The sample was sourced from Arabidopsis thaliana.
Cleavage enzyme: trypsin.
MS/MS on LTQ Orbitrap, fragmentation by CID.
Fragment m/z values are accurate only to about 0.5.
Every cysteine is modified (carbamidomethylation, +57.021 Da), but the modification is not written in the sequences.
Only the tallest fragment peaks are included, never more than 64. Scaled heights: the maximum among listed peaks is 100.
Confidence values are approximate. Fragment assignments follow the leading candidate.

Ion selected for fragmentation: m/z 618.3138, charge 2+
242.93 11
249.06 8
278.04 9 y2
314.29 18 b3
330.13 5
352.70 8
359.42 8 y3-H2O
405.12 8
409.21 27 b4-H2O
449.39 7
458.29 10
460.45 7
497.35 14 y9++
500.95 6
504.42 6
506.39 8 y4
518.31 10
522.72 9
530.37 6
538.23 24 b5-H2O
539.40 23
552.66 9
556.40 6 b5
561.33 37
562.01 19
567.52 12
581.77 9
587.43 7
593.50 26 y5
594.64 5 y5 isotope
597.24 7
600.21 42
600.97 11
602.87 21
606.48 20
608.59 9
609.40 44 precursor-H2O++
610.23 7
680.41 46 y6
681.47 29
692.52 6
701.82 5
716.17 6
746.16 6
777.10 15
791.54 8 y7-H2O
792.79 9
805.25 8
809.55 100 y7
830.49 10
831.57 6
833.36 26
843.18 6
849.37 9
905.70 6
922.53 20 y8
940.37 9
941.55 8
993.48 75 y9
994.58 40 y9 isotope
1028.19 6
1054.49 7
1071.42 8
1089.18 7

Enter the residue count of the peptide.
11 residues long.

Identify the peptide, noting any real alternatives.
EIALESSEVMK
Certainty: 99%

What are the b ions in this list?
b3 and b5.

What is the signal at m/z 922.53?
It is y8 at m/z 922.53: the last 8 residues (LESSEVMK), charge 1+.

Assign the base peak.
For m/z 809.55, the assignment is y7: the last 7 residues (ESSEVMK), charge 1+.